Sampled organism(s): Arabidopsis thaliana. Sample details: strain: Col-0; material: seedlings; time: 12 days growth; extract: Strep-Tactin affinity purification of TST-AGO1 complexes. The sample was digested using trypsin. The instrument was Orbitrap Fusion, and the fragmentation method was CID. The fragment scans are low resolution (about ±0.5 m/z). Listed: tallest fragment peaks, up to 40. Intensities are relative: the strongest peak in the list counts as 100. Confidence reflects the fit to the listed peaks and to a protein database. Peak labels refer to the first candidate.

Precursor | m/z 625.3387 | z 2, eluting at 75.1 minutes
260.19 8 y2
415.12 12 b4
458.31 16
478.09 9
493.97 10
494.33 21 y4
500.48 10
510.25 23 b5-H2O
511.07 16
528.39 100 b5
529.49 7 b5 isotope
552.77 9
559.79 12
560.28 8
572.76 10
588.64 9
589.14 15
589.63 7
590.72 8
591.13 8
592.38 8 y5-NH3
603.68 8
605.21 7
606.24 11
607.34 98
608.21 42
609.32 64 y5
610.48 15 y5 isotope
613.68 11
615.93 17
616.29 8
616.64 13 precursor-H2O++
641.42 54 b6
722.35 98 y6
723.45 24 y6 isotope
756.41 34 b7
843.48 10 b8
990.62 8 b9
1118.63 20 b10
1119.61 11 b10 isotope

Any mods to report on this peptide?
Modifications to report: none.

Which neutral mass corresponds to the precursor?
1248.663 Da, found by subtracting 1.00728 from the m/z and multiplying the difference by 2.

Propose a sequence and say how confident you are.
TLEAILDSFQL
How sure: secure

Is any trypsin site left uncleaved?
Zero.